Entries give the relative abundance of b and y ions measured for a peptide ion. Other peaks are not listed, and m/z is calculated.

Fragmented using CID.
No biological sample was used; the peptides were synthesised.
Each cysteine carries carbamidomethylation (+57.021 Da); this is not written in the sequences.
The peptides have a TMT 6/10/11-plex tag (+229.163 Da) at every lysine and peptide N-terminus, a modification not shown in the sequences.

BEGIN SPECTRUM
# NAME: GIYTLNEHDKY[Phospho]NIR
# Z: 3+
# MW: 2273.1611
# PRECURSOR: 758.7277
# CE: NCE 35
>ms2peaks
287.192=10% (b1)|288.203=6% (y2)|400.276=6% (b2)|402.246=3% (y3)|501.770=100% (y5++)|559.284=15% (y6++)|
563.339=8% (b3)|579.311=6% (b8++)|627.813=33% (y7++)|636.825=14% (b9++)|645.276=13% (y4)|664.387=14% (b4)|
692.335=7% (y8++)|749.356=28% (y9++)|777.471=6% (b5)|805.898=3% (y10++)|815.454=5% (b10++)|856.422=4% (y11++)|
891.514=17% (b6)|937.954=8% (y12++)|993.990=21% (b12++)|1002.534=22% (y5)|1020.556=40% (b7)|1050.532=28% (b13++)|
1117.560=6% (y6)|1157.615=7% (b8)|1254.619=6% (y7)|1272.642=28% (b9)|1874.900=1% (y12)
END SPECTRUM

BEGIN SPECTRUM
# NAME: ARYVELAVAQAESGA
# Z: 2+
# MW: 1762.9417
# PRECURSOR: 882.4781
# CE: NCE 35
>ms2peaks
363.151=1% (y4)|434.188=2% (y5)|457.308=2% (b2)|516.806=16% (b7++)|562.247=3% (y6)|566.340=24% (b8++)|
601.858=17% (b9++)|620.372=1% (b3)|633.284=4% (y7)|665.888=51% (b10++)|701.406=31% (b11++)|719.440=6% (b4)|
732.352=2% (y8)|765.927=100% (b12++)|803.389=2% (y9)|809.444=30% (b13++)|837.954=12% (b14++)|848.483=15% (b5)|
916.473=1% (y10)|961.567=15% (b6)|1032.604=28% (b7)|1131.672=45% (b8)|1202.709=29% (b9)|1330.768=16% (b10)|
1401.805=7% (b11)|1530.848=3% (b12)
END SPECTRUM

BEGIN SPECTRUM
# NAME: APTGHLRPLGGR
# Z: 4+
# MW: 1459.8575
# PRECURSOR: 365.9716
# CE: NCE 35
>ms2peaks
175.119=2% (y1)|289.162=12% (y3)|301.207=28% (b1)|302.519=100% (y8+++)|321.529=28% (b7+++)|328.204=18% (y6++)|
347.198=18% (b5++)|353.880=3% (b8+++)|355.209=39% (y10+++)|384.746=94% (y7++)|387.560=7% (y11+++)|391.575=2% (b9+++)|
402.246=2% (y4)|403.740=2% (b6++)|429.589=4% (b11+++)|453.275=45% (y8++)|481.786=61% (y9++)|499.308=17% (b3)|
532.310=9% (y10++)|556.329=26% (b4)|580.836=3% (y11++)
END SPECTRUM

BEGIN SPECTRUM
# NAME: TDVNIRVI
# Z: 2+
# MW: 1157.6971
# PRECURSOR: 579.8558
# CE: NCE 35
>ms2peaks
231.170=2% (y2)|331.218=4% (b1)|387.271=3% (y3)|446.245=70% (b2)|464.774=100% (b6++)|500.355=20% (y4)|
514.309=30% (b7++)|545.313=10% (b3)|614.398=5% (y5)|659.356=29% (b4)|713.467=68% (y6)|772.440=13% (b5)|
828.494=8% (y7)|928.541=1% (b6)
END SPECTRUM

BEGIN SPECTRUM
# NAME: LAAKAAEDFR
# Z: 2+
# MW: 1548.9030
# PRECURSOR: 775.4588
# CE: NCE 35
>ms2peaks
322.187=66% (y2)|343.254=3% (b1)|414.291=3% (b2)|437.214=4% (y3)|457.315=1% (b5++)|485.328=2% (b3)|
492.834=1% (b6++)|557.355=2% (b7++)|566.257=1% (y4)|604.335=2% (y9++)|614.869=12% (b8++)|637.294=2% (y5)|
688.403=3% (b9++)|708.331=3% (y6)|842.586=4% (b4)|913.624=3% (b5)|984.661=3% (b6)|1065.589=2% (y7)|
1113.703=9% (b7)|1136.626=3% (y8)|1207.663=6% (y9)|1228.730=100% (b8)|1375.799=4% (b9)
END SPECTRUM

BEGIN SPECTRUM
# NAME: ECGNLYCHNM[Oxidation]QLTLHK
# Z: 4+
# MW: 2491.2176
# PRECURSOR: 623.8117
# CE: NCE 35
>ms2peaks
257.171=33% (y2++)|313.713=11% (y3++)|359.213=6% (b1)|364.237=6% (y4++)|376.276=61% (y1)|456.254=11% (y9+++)|
509.597=17% (y10+++)|513.335=100% (y2)|519.243=6% (b2)|558.326=11% (y7++)|576.265=11% (b3)|601.646=22% (y12+++)|
615.347=33% (y8++)|683.877=44% (y9++)|689.297=22% (b9++)|690.308=50% (b4)|706.324=22% (b15+++)|712.011=17% (y15+++)|
727.466=22% (y4)|762.815=22% (b10++)|763.892=56% (y10++)|803.392=61% (b5)|826.844=44% (b11++)|845.424=22% (y11++)|
883.387=28% (b12++)|933.910=11% (b13++)|966.455=28% (b6)|968.609=11% (y6)|990.452=17% (b14++)|1126.486=11% (b7)
END SPECTRUM